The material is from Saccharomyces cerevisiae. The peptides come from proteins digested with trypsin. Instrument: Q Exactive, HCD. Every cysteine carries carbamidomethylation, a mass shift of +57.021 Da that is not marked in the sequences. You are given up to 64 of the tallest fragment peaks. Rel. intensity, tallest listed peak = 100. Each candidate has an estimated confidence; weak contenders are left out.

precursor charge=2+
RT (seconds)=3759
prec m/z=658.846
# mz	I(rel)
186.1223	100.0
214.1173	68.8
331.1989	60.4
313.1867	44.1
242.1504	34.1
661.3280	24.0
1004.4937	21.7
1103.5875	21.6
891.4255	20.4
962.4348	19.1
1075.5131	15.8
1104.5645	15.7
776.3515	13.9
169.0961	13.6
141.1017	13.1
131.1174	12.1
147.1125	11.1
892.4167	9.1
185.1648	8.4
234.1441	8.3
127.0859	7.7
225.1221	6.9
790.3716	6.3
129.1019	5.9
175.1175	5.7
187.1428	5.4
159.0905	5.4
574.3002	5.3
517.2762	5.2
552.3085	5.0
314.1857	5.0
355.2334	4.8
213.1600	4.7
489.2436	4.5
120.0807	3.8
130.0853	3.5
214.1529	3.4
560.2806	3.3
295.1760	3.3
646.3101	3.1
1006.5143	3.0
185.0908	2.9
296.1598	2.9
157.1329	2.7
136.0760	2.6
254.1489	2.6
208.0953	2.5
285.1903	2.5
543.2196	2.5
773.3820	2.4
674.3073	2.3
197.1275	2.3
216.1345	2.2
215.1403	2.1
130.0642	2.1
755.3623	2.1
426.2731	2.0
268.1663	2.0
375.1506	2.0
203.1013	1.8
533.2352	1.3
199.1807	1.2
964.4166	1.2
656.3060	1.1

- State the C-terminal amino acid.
  Residue: lysine (K).

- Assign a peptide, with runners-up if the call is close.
  NVVITESGWPSK (confident)

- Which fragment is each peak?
  y1-H2O 129.1019, y1-NH3 130.0853, y1 147.1125, imm. W 159.0905, int. PS 185.0908, int. VI-CO 185.1648, a2 186.1223, int. IT-CO 187.1428, int. IT-H2O 197.1275, int. VI 213.1600, b2 214.1173, int. IT 215.1403, y2-H2O 216.1345, y2 234.1441, a3 285.1903, b3-H2O 295.1760, b3-NH3 296.1598, b3 313.1867, y3 331.1989, int. TESG 375.1506, b4 426.2731, y4 517.2762, y5 574.3002, y6 661.3280, y7 790.3716, y8 891.4255, y9 1004.4937, y10 1103.5875